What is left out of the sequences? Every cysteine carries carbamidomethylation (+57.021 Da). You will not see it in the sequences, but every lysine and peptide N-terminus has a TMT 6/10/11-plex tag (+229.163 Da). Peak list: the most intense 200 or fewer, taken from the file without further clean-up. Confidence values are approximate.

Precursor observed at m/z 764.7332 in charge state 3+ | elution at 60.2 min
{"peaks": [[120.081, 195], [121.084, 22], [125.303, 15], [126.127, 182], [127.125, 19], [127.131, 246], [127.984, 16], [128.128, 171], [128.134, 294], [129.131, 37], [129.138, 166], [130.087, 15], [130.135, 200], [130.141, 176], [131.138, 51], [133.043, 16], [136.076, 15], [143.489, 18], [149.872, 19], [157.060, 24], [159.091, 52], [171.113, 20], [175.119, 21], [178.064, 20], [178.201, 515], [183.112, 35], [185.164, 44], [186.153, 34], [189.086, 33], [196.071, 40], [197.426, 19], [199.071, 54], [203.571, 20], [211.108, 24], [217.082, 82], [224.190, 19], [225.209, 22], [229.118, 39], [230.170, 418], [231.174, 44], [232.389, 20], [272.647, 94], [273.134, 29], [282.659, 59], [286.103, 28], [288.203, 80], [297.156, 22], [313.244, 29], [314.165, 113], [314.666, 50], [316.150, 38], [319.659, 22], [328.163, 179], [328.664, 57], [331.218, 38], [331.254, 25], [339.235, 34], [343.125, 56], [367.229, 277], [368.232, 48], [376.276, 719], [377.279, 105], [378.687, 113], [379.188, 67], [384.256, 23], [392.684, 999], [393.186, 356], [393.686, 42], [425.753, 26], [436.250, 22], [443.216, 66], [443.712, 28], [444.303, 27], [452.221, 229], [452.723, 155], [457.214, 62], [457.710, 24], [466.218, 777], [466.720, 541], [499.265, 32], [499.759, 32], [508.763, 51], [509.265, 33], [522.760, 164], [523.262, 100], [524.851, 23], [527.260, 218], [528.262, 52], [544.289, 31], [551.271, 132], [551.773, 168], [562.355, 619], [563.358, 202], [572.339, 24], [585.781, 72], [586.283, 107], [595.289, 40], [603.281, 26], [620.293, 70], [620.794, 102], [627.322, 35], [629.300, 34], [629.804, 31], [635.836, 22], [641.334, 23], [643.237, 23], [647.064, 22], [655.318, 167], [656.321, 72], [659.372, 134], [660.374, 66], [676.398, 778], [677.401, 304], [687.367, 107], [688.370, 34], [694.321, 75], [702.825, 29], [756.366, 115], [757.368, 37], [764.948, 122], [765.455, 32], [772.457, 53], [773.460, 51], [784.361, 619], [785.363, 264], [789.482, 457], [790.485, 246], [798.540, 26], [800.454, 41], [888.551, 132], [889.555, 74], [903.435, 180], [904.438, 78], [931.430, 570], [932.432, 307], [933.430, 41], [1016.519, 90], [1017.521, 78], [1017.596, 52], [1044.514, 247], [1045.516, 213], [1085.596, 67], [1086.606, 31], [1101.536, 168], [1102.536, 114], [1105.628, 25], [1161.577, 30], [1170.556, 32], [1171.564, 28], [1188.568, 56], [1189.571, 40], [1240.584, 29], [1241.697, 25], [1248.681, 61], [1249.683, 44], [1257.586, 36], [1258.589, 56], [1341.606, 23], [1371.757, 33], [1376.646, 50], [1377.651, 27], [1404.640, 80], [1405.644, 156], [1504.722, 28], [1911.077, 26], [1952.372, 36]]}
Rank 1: HCQEFLGSSEVINWK
Estimated probability: 99%
Chemical formula: C97[13C]8H160N24[15N]2O29S
Calculated mass: 2291.1774 Da
Precursor error: +0.1 ppm
Share of listed intensity explained: 79%
Backbone bonds with an ion: 14 of 14
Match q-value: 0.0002
Source protein: Glycine N-acyltransferase-like protein Keg1 (Keg1, Q9DCY0)
Residues: 84-98
Measured neutral mass: 2291.178 Da
Identified fragments:
376.28: y1
562.36: y2
676.40: y3
789.48: y4
888.55: y5
1017.60: y6
1248.68: y9
367.23: b1
527.26: b2
655.32: b3
328.16: b3++
784.36: b4
392.68: b4++
931.43: b5
466.22: b5++
1044.51: b6
522.76: b6++
1101.54: b7
551.27: b7++
1188.57: b8
1404.64: b10
702.83: b10++
659.37: y3-NH3
772.46: y4-NH3
457.21: b5-H2O++
457.71: b5-NH3++
1170.56: b8-H2O
585.78: b8-H2O++
1257.59: b9-H2O
629.30: b9-H2O++
339.24: a1
499.27: a2
627.32: a3
756.37: a4
903.44: a5
1016.52: a6
1376.65: a10
171.11: LG internal
189.09: SE-CO internal
199.07: SE-H2O internal
211.11: EV-H2O internal
217.08: SE internal
229.12: EV internal
316.15: SEV internal
120.08: imm. F
133.04: imm. C(cam)
159.09: imm. W
230.17: tag ion
126.13: reporter
127.13: reporter
127.13: reporter
128.13: reporter
128.13: reporter
129.13: reporter
129.14: reporter
130.14: reporter
130.14: reporter
131.14: reporter
121.08: imm. F iso1
231.17: tag ion iso1
328.66: b3++ iso1
368.23: b1 iso1
377.28: y1 iso1
393.19: b4++ iso1
393.69: b4++ iso2
466.72: b5++ iso1
523.26: b6++ iso1
528.26: b2 iso1
551.77: b7++ iso1
563.36: y2 iso1
629.80: b9-H2O++ iso1
656.32: b3 iso1
660.37: y3-NH3 iso1
677.40: y3 iso1
757.37: a4 iso1
773.46: y4-NH3 iso1
785.36: b4 iso1
790.49: y4 iso1
889.56: y5 iso1
904.44: a5 iso1
932.43: b5 iso1
933.43: b5 iso2
1017.52: a6 iso1
1045.52: b6 iso1
1102.54: b7 iso1
1171.56: b8-H2O iso1
1189.57: b8 iso1
1249.68: y9 iso1
1377.65: a10 iso1

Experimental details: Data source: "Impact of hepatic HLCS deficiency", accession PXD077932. Species sampled: Mus musculus. Sample details: run type: fraction series; material: liver; genotype: Hlcs floxed; time: 24 h fasted; tmt mix: eGFP-injected control and iCre-injected Hlcs liver knockout; fraction: 5. Proteolysis was carried out with trypsin. Mass spectrometer: Orbitrap Fusion Lumos. Fragmentation method: HCD.